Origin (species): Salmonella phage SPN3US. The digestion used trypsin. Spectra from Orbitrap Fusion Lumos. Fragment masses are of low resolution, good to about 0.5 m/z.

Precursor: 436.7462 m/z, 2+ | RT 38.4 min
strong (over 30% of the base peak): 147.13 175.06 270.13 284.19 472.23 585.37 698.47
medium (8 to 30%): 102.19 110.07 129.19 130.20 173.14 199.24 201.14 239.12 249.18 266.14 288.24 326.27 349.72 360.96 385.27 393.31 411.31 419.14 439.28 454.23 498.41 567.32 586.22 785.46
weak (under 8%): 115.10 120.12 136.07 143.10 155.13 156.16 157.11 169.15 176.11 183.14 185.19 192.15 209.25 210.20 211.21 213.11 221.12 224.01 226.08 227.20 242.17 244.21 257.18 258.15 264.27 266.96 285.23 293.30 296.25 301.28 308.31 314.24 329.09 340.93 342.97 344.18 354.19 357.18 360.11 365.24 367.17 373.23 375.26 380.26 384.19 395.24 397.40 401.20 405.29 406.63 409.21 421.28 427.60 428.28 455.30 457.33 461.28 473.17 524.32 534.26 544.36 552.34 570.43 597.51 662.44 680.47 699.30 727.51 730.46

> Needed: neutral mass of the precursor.
First m/z − 1.00728, then × 2: 871.478 Da.

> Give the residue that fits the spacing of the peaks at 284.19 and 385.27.
The difference is 101.08, which corresponds to threonine (T), residue mass 101.05.

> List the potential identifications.
SSLLSTHK - confident, 99%

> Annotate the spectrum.
585.37 y(5); 472.23 y(4); 147.13 y(1) or a(2); 270.13 b(3)-18; 698.47 y(6); 284.19 y(2); 175.06 b(2); 129.19 y(1)-18; 110.07 immonium H; 266.14 y(2)-18; 385.27 y(3); 567.32 y(5)-18; 288.24 b(3); 393.31 y(7)^2+; 349.72 y(6)^2+; 454.23 y(4)-18; 586.22 y(5) 13C; 785.46 y(7); 473.17 y(4) 13C; 680.47 y(6)-18; 699.30 y(6) 13C; 401.20 b(4)

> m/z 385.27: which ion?
Assignment for m/z 385.27: y(3), i.e. the last 3 residues (THK), charge 1+.

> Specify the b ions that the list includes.
b2, b3 and b4.

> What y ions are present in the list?
y2, y3, y4, y5, y6 and y7.

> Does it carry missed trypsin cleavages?
None were missed.